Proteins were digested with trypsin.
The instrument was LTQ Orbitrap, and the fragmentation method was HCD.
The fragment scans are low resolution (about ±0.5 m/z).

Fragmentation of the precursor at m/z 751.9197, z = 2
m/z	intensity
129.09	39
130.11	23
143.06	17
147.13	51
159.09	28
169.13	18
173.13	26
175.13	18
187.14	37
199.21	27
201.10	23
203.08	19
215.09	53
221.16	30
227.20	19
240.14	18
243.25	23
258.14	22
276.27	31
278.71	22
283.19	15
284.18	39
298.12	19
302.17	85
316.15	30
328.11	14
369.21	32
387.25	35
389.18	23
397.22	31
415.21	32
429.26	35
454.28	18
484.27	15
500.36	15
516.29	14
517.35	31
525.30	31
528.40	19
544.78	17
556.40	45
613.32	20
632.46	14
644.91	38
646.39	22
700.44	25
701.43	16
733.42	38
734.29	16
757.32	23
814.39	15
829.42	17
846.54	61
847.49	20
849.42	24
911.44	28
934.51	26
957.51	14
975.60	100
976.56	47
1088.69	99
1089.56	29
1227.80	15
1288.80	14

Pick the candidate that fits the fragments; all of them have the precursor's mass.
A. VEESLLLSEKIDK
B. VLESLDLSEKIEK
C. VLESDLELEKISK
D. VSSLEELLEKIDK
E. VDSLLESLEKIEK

VDSLLESLEKIEK, listed as E. b and y ion matches: 2 for A, 9 for B, 3 for C, 6 for D and 16 for E.

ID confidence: secure
Labelled peaks:
- 129.09: y1-18
- 147.13: y1
- 187.14: a2
- 215.09: b2
- 258.14: y2-18
- 276.27: y2
- 284.18: b3-18
- 302.17: b3
- 387.25: a4
- 389.18: y3
- 397.22: b4-18
- 415.21: b4
- 500.36: a5 or y4-17
- 517.35: y4
- 528.40: b5
- 544.78: y9(2+)
- 644.91: y11(2+)
- 646.39: y5
- 846.54: y7
- 847.49: y7 iso1
- 975.60: y8
- 976.56: y8 iso1
- 1088.69: y9
- 1089.56: y9 iso1
- 1227.80: b11
- 1288.80: y11